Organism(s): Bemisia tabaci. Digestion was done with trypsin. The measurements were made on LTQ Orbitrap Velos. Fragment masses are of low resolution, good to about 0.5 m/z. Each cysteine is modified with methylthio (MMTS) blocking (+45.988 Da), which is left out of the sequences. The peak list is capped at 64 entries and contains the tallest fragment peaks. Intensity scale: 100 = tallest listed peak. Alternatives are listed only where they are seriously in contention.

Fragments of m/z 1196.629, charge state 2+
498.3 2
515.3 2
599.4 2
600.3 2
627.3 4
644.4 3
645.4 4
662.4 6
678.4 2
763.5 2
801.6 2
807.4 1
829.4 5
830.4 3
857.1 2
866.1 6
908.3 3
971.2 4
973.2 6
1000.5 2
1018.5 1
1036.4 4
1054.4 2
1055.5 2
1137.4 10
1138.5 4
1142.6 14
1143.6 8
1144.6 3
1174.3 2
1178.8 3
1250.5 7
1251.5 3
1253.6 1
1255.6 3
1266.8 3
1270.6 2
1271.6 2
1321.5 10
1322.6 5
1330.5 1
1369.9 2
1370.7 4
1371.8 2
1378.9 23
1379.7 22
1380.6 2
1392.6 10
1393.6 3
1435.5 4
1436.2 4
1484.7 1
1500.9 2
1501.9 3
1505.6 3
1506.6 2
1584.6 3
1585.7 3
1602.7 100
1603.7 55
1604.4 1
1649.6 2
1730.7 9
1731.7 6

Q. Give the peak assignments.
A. y15 (1602.7), y15 isotope (1603.7), b11 (1142.6), y12 (1321.5), y10 (1137.4), y13 (1392.6), y16 (1730.7), b11 isotope (1143.6), y11 (1250.5), y16 isotope (1731.7), b6 (662.4), y12 isotope (1322.6), y10 isotope (1138.5), y9 (1036.4), y11 isotope (1251.5), y8 (908.3), y14 (1505.6), b12 (1255.6), y13 isotope (1393.6), b10-NH3 (1054.4), y6 (678.4), b10-NH3 isotope (1055.5), y14 isotope (1506.6), b14 (1484.7)

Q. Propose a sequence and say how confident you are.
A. FNADTLKPLAALTQTETMTVAR - very strong, 99%

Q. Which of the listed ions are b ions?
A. b6, b11, b12 and b14.

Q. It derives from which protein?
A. Apolipophorins (BEMITA_LOCUS5570, A0A9P0F084), residues 2434 to 2455; it is shared, with other genes numbering 1.